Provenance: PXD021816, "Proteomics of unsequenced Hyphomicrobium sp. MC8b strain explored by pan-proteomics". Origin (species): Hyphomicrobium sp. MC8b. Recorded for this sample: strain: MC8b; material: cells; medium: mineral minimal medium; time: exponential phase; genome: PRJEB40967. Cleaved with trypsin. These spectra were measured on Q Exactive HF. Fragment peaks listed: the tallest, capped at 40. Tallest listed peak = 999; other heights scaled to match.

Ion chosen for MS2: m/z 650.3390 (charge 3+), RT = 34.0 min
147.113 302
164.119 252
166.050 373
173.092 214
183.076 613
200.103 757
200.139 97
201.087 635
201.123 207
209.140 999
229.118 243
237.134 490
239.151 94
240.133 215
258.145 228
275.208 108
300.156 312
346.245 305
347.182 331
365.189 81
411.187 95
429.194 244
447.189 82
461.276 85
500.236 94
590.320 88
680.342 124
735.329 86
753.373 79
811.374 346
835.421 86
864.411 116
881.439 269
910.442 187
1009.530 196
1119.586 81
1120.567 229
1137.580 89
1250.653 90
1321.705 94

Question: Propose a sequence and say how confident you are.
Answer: AQAEVEAIQKQYEDAKK
Estimated probability: 0.99

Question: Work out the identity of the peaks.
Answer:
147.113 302 y1
164.119 252 ?
166.050 373 ?
173.092 214 ?
183.076 613 b2-NH3
200.103 757 b2
200.139 97 ?
201.087 635 ?
201.123 207 ?
209.140 999 ?
229.118 243 ?
237.134 490 ?
239.151 94 ?
240.133 215 ?
258.145 228 ?
275.208 108 y2
300.156 312 internal-AEV
346.245 305 y3
347.182 331 ?
365.189 81 ?
411.187 95 ?
429.194 244 internal-AEVE
447.189 82 ?
461.276 85 y4
500.236 94 ?
590.320 88 y5
680.342 124 b12^2+
735.329 86 ?
753.373 79 y6
811.374 346 ?
835.421 86 ?
864.411 116 y7-NH3
881.439 269 y7
910.442 187 ?
1009.530 196 y8
1119.586 81 y9-H2O
1120.567 229 y9-NH3
1137.580 89 y9
1250.653 90 y10
1321.705 94 y11

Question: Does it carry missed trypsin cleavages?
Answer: Yes, 2; the enzyme did not cut after K10 and K16.